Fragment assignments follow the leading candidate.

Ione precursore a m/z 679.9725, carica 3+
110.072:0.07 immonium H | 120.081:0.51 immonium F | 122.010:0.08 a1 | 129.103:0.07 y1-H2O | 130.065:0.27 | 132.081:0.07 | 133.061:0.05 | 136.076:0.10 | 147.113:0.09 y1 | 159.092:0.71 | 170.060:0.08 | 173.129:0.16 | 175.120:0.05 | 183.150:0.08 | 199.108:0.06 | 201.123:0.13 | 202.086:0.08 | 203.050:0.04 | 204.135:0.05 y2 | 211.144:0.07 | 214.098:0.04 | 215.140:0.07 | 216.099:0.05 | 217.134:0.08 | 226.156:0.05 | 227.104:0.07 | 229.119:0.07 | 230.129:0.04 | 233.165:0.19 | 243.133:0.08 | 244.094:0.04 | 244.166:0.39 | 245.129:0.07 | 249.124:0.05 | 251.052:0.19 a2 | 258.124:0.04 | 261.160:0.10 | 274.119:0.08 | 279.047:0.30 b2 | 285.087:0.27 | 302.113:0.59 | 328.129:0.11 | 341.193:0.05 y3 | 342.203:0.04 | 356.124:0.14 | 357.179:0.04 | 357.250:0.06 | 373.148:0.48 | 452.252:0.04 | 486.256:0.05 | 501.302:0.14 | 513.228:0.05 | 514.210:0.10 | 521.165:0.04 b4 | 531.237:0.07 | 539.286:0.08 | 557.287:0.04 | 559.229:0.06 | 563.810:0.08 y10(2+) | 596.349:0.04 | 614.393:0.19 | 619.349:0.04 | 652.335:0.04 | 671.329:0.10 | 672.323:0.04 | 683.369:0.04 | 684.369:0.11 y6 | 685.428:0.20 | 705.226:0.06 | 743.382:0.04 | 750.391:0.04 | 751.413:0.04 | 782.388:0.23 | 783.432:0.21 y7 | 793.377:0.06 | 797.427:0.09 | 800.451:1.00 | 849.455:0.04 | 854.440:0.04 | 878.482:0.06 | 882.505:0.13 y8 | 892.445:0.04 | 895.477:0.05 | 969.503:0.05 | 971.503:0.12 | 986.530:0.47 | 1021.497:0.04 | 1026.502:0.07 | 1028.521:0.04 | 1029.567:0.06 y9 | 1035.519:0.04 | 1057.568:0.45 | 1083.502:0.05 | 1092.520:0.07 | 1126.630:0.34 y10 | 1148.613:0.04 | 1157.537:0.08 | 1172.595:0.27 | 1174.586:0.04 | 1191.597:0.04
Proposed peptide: C[Methylthio]ELENC[Methylthio]QPFVVETLHGK
How sure: confident, 99%
Monoisotopic mass: 2036.8828 Da
Error: +6.3 ppm
Matched intensity: 19%
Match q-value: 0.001
Protein's organism: Rattus norvegicus
Order not shown by the fragments: C1-E2, L3-E4, N5-Q7, E12-L14

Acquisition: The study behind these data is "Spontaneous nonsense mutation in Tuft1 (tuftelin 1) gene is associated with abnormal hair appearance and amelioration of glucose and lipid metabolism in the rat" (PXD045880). Origin (species): Rattus norvegicus. The protein sample was treated with trypsin for digestion. MS instrument: Orbitrap Exploris 480 | fragmentation: HCD.